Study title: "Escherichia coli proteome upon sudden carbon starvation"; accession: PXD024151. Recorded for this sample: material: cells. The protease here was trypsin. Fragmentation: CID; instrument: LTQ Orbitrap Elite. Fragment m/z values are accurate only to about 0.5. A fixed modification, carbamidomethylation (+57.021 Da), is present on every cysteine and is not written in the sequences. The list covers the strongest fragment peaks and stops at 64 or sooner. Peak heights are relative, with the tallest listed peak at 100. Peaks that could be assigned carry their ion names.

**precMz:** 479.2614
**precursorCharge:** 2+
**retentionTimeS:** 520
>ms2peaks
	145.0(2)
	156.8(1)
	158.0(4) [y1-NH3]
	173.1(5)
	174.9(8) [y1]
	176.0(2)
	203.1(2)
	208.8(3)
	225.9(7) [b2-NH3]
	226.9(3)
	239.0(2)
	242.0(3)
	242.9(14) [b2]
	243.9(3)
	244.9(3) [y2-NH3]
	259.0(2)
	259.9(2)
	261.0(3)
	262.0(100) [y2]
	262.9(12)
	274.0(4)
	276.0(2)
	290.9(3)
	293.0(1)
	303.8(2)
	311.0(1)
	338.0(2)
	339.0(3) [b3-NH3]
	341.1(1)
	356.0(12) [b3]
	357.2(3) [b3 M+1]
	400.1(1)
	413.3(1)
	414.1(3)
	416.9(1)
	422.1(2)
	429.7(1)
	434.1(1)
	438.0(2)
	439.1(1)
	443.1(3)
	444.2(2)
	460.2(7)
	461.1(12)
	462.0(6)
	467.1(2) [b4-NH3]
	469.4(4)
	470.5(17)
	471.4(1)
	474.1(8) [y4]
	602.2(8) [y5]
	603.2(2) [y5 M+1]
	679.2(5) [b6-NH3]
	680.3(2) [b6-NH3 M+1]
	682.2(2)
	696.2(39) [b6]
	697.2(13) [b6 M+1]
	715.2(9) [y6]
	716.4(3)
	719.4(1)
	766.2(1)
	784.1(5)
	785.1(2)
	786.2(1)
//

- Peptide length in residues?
  8 amino acid residues.

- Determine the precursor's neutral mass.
  Applying (m/z − 1.00728) × 2 yields 956.508 Da.

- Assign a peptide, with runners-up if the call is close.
  NQLKPDSR
Assignment confidence: near certain
Alternatives: nothing close

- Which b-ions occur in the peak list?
  b2, b3 and b6.

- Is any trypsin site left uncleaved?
  No, none.

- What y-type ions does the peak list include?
  y1, y2, y4, y5 and y6.